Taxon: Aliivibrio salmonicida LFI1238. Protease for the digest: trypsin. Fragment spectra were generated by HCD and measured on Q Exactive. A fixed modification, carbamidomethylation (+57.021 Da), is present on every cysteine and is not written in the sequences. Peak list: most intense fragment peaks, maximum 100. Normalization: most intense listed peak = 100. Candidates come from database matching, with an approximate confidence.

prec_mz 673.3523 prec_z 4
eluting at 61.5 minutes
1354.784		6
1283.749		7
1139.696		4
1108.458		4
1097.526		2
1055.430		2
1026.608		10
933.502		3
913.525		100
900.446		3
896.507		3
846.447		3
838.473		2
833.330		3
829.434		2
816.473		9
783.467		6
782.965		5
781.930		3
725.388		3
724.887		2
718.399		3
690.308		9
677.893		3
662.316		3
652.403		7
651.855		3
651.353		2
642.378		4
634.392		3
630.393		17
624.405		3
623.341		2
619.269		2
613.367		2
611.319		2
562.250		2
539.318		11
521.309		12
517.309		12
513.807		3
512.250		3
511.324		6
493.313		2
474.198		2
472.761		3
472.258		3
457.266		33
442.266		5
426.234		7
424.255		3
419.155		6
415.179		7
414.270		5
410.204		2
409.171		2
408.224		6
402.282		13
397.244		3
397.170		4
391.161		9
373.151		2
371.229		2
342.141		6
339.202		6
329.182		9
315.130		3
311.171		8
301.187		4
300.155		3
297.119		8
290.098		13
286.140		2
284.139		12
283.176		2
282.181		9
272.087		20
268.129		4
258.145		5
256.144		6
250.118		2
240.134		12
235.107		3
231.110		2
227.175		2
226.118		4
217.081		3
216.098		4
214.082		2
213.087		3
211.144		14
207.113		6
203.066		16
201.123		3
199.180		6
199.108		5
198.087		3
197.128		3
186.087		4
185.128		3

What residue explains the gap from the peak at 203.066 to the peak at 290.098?
Taking the difference yields 87.032, in agreement with serine (S), residue mass 87.032.

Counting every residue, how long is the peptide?
Peptide length = 25 residues.

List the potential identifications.
SDSFPTSEFGAPLAGSLIPWIDVKR (confidence 99%)

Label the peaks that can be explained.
{"internal LA": 185.128, "internal AGS-H2O": 198.087, "internal PT": 199.108, "internal LI-CO": 199.180, "internal SL": 201.123, "b2": 203.066, "internal SF-CO": 207.113, "internal PL": 211.144, "internal AGS": 216.098, "internal SE": 217.081, "internal GAP": 226.118, "internal LI": 227.175, "internal SF": 235.107, "internal GSL-H2O": 240.134, "internal PW-CO": 256.144, "internal GSL": 258.145, "internal PTS-H2O": 268.129, "b3-H2O": 272.087, "internal APL": 282.181, "internal PW": 284.139, "internal PTS": 286.140, "b3": 290.098, "internal LAGS": 329.182, "internal GAPL": 339.202, "internal GSLI": 371.229, "y3": 402.282, "internal PTSE": 415.179, "b4-H2O": 419.155, "internal PLAGS": 426.234, "y7²⁺": 457.266, "internal PWID": 512.250, "y8²⁺": 513.807, "y4": 517.309, "internal PLAGSL": 539.318, "internal PTSEF": 562.250, "internal PWIDV": 611.319, "y5-NH3": 613.367, "internal PTSEFG": 619.269, "y5": 630.393, "y11²⁺": 642.378, "y12²⁺": 677.893, "y14²⁺": 782.965, "y14²⁺ iso1": 783.467, "y6": 816.473, "b8-H2O": 833.330, "y16-NH3²⁺": 838.473, "y7-NH3": 896.507, "y7": 913.525, "y8": 1026.608, "b10": 1055.430, "b11-H2O": 1108.458, "y9": 1139.696, "y11": 1283.749, "y12": 1354.784}

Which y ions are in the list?
y3, y4, y5, y6, y7, y8, y9, y11, y12 and y14.

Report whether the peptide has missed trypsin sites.
1 skipped, after K24.